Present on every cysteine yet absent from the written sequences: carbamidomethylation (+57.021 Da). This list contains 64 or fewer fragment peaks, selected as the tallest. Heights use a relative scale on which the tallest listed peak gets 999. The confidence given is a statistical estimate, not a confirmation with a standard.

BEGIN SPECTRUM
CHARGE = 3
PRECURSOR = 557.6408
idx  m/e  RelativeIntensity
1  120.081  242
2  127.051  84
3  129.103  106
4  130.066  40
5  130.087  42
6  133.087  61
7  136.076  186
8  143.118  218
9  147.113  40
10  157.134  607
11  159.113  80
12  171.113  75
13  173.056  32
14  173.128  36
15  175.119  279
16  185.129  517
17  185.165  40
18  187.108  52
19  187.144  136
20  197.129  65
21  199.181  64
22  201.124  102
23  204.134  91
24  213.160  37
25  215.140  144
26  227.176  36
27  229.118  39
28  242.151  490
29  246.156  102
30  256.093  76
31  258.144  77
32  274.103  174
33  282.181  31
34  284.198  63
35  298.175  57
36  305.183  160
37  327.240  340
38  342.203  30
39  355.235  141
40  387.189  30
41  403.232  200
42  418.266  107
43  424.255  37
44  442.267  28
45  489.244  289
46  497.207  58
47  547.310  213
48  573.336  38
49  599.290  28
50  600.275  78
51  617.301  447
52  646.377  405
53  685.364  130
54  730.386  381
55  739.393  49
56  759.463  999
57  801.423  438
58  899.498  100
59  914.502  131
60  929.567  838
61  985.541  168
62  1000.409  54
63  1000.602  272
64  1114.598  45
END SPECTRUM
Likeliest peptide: GDTLLSVALALQNEAR
Assignment confidence: 99%
Modifications: none
Theoretical neutral mass: 1669.8999 Da
Cleavages seen: 11 of 15
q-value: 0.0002
Species: Trypanosoma brucei
Fragment ions: b2 at 173.056, y1 at 175.119, y2 at 246.156, b3-H2O at 256.093, SVA internal at 258.144, b3 at 274.103, VAL internal at 284.198, VALA internal at 355.235, b4 at 387.189, y4 at 489.244, y5-H2O at 599.290, y5-NH3 at 600.275, y5 at 617.301, y6 at 730.386, b8-H2O at 739.393, y7 at 801.423, y8 at 914.502, y9 at 985.541

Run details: Taxon: Trypanosoma brucei. The sample: material: cells; time: bloodstream form. Protease for the digest: trypsin. MS/MS acquired on Q Exactive. Peaks come from MaxQuant's processed lists, in which most multiply charged fragments are given as 1+.